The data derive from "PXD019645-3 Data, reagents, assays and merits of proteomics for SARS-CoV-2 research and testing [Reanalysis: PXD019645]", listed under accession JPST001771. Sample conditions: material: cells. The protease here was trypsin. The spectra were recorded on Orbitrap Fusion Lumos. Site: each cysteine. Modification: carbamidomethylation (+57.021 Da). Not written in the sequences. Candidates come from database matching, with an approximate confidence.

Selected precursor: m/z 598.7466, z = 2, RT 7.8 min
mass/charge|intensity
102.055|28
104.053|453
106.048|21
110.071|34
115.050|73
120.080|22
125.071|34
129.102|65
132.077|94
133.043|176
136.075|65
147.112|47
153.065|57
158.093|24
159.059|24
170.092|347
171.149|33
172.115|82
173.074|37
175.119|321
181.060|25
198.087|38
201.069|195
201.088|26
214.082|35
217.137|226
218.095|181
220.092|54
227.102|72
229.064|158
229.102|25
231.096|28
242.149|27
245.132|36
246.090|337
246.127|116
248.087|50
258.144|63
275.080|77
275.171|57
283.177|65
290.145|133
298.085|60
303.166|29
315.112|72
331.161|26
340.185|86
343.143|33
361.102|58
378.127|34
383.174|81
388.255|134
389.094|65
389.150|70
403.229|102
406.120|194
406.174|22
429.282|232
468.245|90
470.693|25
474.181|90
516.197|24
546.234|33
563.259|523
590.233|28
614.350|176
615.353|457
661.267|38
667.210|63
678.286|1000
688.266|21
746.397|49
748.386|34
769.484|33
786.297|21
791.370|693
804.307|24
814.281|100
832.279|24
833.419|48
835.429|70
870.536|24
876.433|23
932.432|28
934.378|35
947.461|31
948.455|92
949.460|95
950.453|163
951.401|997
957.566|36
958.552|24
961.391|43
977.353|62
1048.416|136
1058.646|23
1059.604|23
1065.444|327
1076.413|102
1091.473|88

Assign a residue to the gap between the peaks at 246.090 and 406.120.
Gap of 160.030 observed, consistent with residue mass 160.031 for cysteine (C) with carbamidomethylation.

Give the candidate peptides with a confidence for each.
MNCLDCLDR
Assignment confidence: very strong

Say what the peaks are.
678.286 (y5), 951.401 (y7), 791.370 (y6), 563.259 (y4), 104.053 (imm. M), 246.090 (b2), 1065.444 (y8), 175.119 (y1), 406.120 (b3), 218.095 (a2), 133.043 (imm. C(cam)), 229.064 (b2-NH3), 1048.416 (y8-NH3), 290.145 (y2), 403.229 (y3), 275.080 (internal-NC), 389.150 (internal-CLD), 389.094 (b3-NH3), 934.378 (y7-NH3), 378.127 (a3), 546.234 (y4-NH3), 590.233 (prec-NH3++), 158.093 (y1-NH3)